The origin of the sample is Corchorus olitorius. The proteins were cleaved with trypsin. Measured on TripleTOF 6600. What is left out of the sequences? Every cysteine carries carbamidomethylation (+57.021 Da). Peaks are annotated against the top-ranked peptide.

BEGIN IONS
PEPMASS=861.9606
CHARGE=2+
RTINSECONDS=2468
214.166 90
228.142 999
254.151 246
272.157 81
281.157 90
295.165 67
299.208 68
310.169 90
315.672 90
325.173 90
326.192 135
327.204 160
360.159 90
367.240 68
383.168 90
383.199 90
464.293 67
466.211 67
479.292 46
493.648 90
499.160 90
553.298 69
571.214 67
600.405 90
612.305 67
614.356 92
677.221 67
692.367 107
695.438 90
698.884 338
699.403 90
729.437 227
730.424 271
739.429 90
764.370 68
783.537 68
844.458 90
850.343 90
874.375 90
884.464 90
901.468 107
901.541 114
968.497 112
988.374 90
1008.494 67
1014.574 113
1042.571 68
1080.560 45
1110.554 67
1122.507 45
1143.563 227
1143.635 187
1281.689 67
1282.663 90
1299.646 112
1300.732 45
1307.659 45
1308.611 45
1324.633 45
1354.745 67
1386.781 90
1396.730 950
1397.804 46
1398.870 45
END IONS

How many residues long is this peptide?
Number of residues: 16.

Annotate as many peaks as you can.
729.437: y5, 844.458: y6, 901.468: y7, 1014.574: y8, 1143.563: y9, 1299.646: y11, 1396.730: y12, 698.884: y12++, 228.142: b3, 327.204: b4, 884.464: y7-NH3, 1281.689: y11-H2O, 1282.663: y11-NH3, 739.429: y13-H2O++, 299.208: a4, 254.151: VPG internal, 383.199: PGVE internal

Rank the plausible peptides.
VGAVPGVEIGDIFFFR
Reliability: very strong, 99%

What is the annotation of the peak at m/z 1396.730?
m/z: 1396.730 | Ion: y12 | Description: the last 12 residues (PGVEIGDIFFFR), charge 1+

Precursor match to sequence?
Calculated m/z 861.9643 implies an error of -4.3 ppm.

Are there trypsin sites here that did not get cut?
Zero.

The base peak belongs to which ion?
The ion at m/z 228.142 is b3, corresponding to the first 3 residues (VGA), charge 1+.